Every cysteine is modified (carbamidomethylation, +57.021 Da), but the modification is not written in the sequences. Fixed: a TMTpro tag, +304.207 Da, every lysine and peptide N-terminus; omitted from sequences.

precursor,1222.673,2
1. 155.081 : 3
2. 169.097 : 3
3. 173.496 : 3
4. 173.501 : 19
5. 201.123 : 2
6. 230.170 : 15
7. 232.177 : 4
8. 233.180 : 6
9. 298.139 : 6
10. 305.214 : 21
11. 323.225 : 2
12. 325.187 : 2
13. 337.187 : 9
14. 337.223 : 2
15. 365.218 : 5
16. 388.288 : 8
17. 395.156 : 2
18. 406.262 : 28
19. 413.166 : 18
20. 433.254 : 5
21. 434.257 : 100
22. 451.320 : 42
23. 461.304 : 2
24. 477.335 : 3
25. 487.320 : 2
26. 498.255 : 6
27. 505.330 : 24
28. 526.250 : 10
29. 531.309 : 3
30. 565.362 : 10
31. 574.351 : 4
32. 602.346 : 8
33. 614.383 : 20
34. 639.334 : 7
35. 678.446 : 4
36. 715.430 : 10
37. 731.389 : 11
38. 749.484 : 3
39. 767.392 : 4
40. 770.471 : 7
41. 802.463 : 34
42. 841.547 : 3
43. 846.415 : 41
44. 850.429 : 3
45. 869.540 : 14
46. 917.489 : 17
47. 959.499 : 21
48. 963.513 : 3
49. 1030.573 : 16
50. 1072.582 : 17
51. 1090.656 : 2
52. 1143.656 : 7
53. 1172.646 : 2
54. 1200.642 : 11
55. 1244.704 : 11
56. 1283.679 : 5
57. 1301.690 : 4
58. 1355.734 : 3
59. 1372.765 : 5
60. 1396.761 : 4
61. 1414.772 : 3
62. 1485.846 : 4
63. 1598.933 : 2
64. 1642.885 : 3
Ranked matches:
- EPAEDILQTLLDSTYK [confident]
Modified residues: only the fixed ones | Formula: C97[13C]14H180N20[15N]4O36 | Theoretical neutral mass: 2443.3343 Da | Share of listed intensity explained: 74% | Bond coverage: 15 of 15 | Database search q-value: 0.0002 | Protein: Lanosterol 14-alpha demethylase (Cyp51a1, Q64654) | Protein positions: 276-291 | Residues whose order the peaks leave open: none
What each peak is:
  451.320 y1
  614.383 y2
  715.430 y3
  802.463 y4
  917.489 y5
  1030.573 y6
  1143.656 y7
  1244.704 y8
  1372.765 y9
  1485.846 y10
  1598.933 y11
  434.257 b1
  531.309 b2
  602.346 b3
  731.389 b4
  846.415 b5
  959.499 b6
  1072.582 b7
  1200.642 b8
  1301.690 b9
  1414.772 b10
  1642.885 b12
  1355.734 y9-NH3
  1283.679 b9-H2O
  1396.761 b10-H2O
  406.262 a1
  574.351 a3
  1172.646 a8
  169.097 PA internal
  298.139 PAE internal
  413.166 PAED internal
  526.250 PAEDI internal
  639.334 PAEDIL internal
  305.214 tag ion

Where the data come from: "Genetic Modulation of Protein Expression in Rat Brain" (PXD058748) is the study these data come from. The material is from Rattus norvegicus. Sample details: material: whole brain. Protease used: trypsin. Mass spectrometer Orbitrap Fusion, fragmentation HCD.